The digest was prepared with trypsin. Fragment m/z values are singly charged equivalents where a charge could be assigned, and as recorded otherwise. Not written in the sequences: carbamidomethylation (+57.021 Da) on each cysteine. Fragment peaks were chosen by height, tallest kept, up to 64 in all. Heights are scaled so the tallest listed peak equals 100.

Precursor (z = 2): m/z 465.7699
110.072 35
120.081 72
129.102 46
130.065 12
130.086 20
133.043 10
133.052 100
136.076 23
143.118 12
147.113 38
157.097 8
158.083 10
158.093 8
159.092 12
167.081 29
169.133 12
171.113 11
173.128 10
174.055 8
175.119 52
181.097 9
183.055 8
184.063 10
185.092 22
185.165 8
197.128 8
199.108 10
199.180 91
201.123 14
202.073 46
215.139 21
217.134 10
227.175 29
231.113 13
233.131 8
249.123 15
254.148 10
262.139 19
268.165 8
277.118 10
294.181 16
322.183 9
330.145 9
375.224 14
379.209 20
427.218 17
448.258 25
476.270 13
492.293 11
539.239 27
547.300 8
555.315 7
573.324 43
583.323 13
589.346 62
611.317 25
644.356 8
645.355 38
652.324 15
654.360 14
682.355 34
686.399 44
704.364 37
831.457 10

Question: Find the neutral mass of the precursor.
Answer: The value is 929.525 Da, the product of (m/z − 1.00728) and 2.

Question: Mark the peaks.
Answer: {"129.102": "y1-H2O+", "130.086": "y1-NH3+", "147.113": "y1+", "199.180": "a2+", "227.175": "b2+", "262.139": "y2+", "330.145": "internal MPT", "375.224": "y3+", "427.218": "internal PTLD", "476.270": "y4+", "555.315": "y5-H2O+", "573.324": "y5+", "704.364": "y6+"}

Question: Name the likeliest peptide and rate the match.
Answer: LIMPTLDK [99%]